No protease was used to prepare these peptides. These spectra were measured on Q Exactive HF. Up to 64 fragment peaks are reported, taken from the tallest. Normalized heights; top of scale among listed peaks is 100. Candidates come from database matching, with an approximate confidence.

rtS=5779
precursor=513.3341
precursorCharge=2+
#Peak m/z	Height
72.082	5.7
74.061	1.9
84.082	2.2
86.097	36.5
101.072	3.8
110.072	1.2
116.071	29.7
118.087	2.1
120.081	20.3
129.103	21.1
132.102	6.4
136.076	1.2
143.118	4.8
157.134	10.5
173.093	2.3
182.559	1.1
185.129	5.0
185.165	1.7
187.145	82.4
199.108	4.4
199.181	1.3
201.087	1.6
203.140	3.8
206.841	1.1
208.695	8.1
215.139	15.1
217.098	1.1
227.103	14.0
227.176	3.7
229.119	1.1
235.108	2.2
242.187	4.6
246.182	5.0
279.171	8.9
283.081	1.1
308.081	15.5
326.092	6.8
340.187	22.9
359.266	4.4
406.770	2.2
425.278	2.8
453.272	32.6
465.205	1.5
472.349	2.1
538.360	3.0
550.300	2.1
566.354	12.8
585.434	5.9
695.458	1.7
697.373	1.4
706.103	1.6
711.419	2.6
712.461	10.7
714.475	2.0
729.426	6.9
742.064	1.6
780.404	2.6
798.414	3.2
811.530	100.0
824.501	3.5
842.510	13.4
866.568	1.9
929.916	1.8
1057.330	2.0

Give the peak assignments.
{"y7": 811.53, "a2": 187.15, "immonium L/I": 86.10, "int IPEI": 453.27, "int IPE": 340.19, "b2": 215.14, "int PE": 227.10, "int PEIII": 566.35, "y5": 585.43, "immonium V": 72.08, "y2": 246.18, "int IK": 242.19, "y3": 359.27, "int PE-CO": 199.11, "int II": 227.18, "immonium K-NH3": 84.08, "y4": 472.35, "y1": 118.09, "y6": 714.48, "a1": 74.06, "int II-CO": 199.18}

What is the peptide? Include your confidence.
TIPEIIIKV (secure, 99%)

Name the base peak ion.
The signal at m/z 811.530 is annotated y7: the last 7 residues (PEIIIKV), charge 1+.

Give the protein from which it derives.
Coagulation factor XIII A chain (F13A1, P00488), residues 629 to 637.

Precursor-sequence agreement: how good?
theoretical_mz=513.3339; error=+0.4 ppm.